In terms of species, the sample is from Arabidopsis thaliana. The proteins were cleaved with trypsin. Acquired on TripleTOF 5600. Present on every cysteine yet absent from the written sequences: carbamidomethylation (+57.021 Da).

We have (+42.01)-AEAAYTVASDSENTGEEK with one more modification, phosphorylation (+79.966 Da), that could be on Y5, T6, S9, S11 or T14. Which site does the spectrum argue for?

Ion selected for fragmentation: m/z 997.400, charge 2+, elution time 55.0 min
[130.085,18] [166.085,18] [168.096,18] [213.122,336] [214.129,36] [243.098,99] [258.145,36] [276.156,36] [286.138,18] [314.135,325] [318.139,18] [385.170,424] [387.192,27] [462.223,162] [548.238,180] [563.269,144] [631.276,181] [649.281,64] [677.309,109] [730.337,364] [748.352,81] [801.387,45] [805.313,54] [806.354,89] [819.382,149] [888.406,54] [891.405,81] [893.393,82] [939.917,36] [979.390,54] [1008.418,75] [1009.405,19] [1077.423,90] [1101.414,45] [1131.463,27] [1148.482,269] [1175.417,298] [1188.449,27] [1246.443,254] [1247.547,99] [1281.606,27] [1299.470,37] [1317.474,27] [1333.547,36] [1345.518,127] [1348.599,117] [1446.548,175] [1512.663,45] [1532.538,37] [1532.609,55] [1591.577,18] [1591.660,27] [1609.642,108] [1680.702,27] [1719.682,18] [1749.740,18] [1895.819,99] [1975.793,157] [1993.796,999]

The location is S9: (+42.01)-AEAAYTVAS(+79.97)DSENTGEEK. Putting the modification on S9 matches y8 at 893.393, y9 at 1008.418 and b10 at 1101.414; putting it on S11 does not. A fit to b8 at 819.382, y10 at 1175.417 and y11 at 1246.443 is obtained with S9 and not with T6. With the modification on S9 there is a fit to b5 at 548.238, y10 at 1175.417 and y11 at 1246.443; with it on Y5 there is not.

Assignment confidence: 99%
Interpreted peaks: {"276.16": "y2", "462.22": "y4", "563.27": "y5", "677.31": "y6", "806.35": "y7", "893.39": "y8", "1008.42": "y9", "1175.42": "y10", "1246.44": "y11", "1345.52": "y12", "1446.55": "y13", "1609.64": "y14", "805.31": "y14++", "243.10": "b2", "314.14": "b3", "385.17": "b4", "548.24": "b5", "649.28": "b6", "748.35": "b7", "819.38": "b8", "1101.41": "b10", "1188.45": "b11", "1317.47": "b12", "1532.61": "b14", "130.09": "y1-NH3", "258.15": "y2-H2O", "387.19": "y3-H2O", "1077.42": "y10-H3PO4", "1148.48": "y11-H3PO4", "1247.55": "y12-H3PO4", "1348.60": "y13-H3PO4", "631.28": "b6-H2O", "730.34": "b7-H2O", "801.39": "b8-H2O", "888.41": "b9-H3PO4", "1299.47": "b12-H2O", "1333.55": "b13-H3PO4", "1749.74": "b17-H3PO4", "286.14": "a3", "1993.80": "precursor"}